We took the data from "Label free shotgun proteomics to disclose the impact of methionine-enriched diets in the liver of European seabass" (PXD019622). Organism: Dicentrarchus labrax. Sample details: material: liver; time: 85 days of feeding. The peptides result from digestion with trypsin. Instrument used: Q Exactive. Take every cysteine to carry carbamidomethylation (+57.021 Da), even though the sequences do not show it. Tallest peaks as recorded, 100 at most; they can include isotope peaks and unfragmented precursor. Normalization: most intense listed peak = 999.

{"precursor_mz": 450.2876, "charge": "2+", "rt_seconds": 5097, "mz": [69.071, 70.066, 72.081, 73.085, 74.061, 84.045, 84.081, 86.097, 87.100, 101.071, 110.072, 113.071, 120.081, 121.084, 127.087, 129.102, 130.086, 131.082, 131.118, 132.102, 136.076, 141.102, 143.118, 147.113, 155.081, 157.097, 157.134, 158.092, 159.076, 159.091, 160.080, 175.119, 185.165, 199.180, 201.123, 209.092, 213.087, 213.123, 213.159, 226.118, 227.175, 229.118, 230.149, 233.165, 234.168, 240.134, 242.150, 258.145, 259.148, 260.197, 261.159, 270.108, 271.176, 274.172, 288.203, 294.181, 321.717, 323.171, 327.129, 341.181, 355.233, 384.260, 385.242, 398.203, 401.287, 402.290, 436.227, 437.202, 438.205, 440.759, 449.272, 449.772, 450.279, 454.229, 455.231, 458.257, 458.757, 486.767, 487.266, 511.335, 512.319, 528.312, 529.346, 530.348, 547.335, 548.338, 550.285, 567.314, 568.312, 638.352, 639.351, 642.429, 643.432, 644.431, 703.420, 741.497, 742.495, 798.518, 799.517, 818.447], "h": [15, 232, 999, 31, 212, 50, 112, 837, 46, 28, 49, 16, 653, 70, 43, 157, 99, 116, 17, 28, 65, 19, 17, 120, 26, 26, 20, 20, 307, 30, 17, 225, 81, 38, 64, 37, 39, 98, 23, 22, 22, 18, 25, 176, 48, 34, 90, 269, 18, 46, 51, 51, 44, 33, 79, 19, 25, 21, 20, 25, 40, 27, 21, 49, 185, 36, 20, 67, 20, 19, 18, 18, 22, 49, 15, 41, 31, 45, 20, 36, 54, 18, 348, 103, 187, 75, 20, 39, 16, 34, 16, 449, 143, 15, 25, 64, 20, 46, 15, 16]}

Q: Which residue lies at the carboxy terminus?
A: Arginine (R)

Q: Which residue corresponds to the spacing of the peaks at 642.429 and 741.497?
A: A gap of 99.068 fits valine (V), residue mass 99.068.

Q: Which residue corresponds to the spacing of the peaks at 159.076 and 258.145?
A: Taking the difference yields 99.069, in agreement with valine (V), residue mass 99.068.

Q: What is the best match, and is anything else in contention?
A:
* TGVLQLLR (99%)

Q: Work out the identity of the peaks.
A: {"72.081": "immonium V", "86.097": "immonium L/I", "642.429": "y5", "529.346": "y4", "159.076": "b2", "258.145": "b3", "175.119": "y1", "74.061": "a1", "401.287": "y3", "129.102": "internal GV-CO", "643.432": "y5 isotope", "131.082": "a2", "530.348": "y4 isotope", "242.150": "internal LQ", "185.165": "internal VL-CO", "288.203": "y2", "741.497": "y6", "512.319": "y4-NH3", "84.045": "immonium Q-NH3", "87.100": "immonium L/I isotope", "798.518": "y7", "271.176": "y2-NH3", "355.233": "internal LQL", "199.180": "internal LL-CO", "511.335": "y4-H2O", "402.290": "y3 isotope", "240.134": "b3-H2O", "73.085": "immonium V isotope", "101.071": "immonium Q", "384.260": "y3-NH3", "157.097": "internal GV", "230.149": "a3", "321.717": "y5++", "213.159": "internal VL", "227.175": "internal LL", "158.092": "y1-NH3", "742.495": "y6 isotope", "259.148": "b3 isotope", "160.080": "b2 isotope", "799.517": "y7 isotope", "644.431": "y5 2nd isotope"}
Probably mixed in: FLIGPDGVPFKR/3 at m/z 449.26, with b2 261.159, y3 450.279, y4 547.335, y6 703.420, y7 818.447